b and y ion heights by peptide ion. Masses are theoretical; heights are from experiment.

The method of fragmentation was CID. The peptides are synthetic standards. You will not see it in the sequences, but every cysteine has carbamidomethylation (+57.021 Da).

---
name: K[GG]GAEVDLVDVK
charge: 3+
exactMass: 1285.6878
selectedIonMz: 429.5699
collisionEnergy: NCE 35
mz: [147.11,230.64,246.18,250.63,287.18,300.17,344.70,357.67,361.21,371.20,394.23,414.22,458.75,460.28,463.75,494.27,500.25,521.26,522.78,570.80,573.36,599.31,688.39,714.34,787.46,827.43]
rel_int: [4.0,3.0,14.0,4.0,30.0,18.0,34.0,48.0,56.0,7.0,11.0,96.0,3.0,100.0,25.0,5.0,30.0,12.0,2.0,6.0,41.0,31.0,25.0,25.0,2.0,4.0]
ann: ["y1","y4 2+","y2","b4 2+","y5 2+","b2","y6 2+","b6 2+","y3","b3","y7 2+","b7 2+","y8 2+","y4","b8 2+","y9 2+","b4","b9 2+","y10 2+","b10 2+","y5","b5","y6","b6","y7","b7"]

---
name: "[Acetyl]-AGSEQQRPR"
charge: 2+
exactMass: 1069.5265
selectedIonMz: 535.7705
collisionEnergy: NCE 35
mz: [171.08,175.12,258.11,272.17,278.67,342.70,387.15,400.19,407.22,428.27,450.74,479.25,515.21,556.33,643.27,684.39,799.37,813.43,896.42,957.49]
rel_int: [7.0,17.0,14.0,100.0,3.0,76.0,11.0,3.0,10.0,11.0,9.0,44.0,25.0,11.0,6.0,7.0,84.0,4.0,11.0,1.0]
ann: ["b2","y1","b3","y2","y4 2+","y5 2+","b4","b7 2+","y6 2+","y3","y7 2+","y8 2+","b5","y4","b6","y5","b7","y6","b8","y8"]

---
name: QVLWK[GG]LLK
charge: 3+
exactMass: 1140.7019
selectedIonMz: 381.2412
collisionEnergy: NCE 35
mz: [147.11,187.14,228.13,260.20,308.21,341.22,373.28,401.25,441.76,457.79,498.31,507.33,527.30,615.42,769.44,801.50]
rel_int: [54.0,4.0,10.0,77.0,84.0,7.0,100.0,54.0,8.0,46.0,18.0,4.0,12.0,16.0,1.0,3.0]
ann: ["y1","y3 2+","b2","y2","y4 2+","b3","y3","y5 2+","b6 2+","y6 2+","b7 2+","y7 2+","b4","y4","b5","y5"]

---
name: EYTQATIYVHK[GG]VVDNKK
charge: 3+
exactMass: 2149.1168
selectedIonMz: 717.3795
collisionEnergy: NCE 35
mz: [275.21,293.11,302.18,389.25,394.16,472.78,504.28,522.22,541.31,590.84,593.26,603.35,672.38,694.30,702.41,724.86,728.92,774.40,779.44,807.39,814.96,823.93,878.99,881.44,929.51,938.47,944.55,970.45,1002.51,1011.04,1069.52,1206.58]
rel_int: [4.0,3.0,2.0,10.0,2.0,5.0,20.0,3.0,10.0,9.0,7.0,13.0,52.0,12.0,11.0,2.0,29.0,6.0,100.0,6.0,79.0,5.0,34.0,4.0,53.0,2.0,3.0,3.0,8.0,2.0,3.0,2.0]
ann: ["y2","b2","y5 2+","y3","b3","y7 2+","y4","b4","y8 2+","y9 2+","b5","y5","y10 2+","b6","y6","b11 2+","y11 2+","b12 2+","y12 2+","b7","y13 2+","b13 2+","y14 2+","b14 2+","y15 2+","b15 2+","y7","b8","b16 2+","y16 2+","b9","b10"]

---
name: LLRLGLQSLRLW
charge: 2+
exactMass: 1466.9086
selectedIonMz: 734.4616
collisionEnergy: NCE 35
mz: [227.18,318.18,383.28,401.73,441.28,458.27,474.28,496.36,497.82,553.38,575.87,587.37,621.38,632.42,666.47,674.40,677.92,794.52,802.46,881.56,915.54,972.56,994.64,1085.65,1150.74,1263.83]
rel_int: [2.0,6.0,14.0,1.0,2.0,2.0,7.0,4.0,2.0,7.0,100.0,8.0,10.0,16.0,11.0,16.0,5.0,18.0,16.0,14.0,11.0,45.0,16.0,48.0,1.0,3.0]
ann: ["b2","y2","b3","y6 2+","b8 2+","y7 2+","y3","b4","b9 2+","b5","b10 2+","y4","y10 2+","b11 2+","b6","y5","y11 2+","b7","y6","b8","y7","y8","b9","y9","b10","b11"]

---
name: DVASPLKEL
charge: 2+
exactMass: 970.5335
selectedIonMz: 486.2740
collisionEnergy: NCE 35
mz: [215.10,261.14,286.14,300.19,343.71,356.21,373.17,379.23,389.24,420.73,428.76,470.22,583.31,599.38,686.41,711.40,757.45,840.45]
rel_int: [52.1,10.4,33.3,6.2,2.1,6.2,66.7,10.4,10.4,16.7,8.3,6.2,10.4,85.4,56.2,22.9,100.0,54.2]
ann: ["b2","y2","b3","y5 2+","y6 2+","b7 2+","b4","y7 2+","y3","b8 2+","y8 2+","b5","b6","y5","y6","b7","y7","b8"]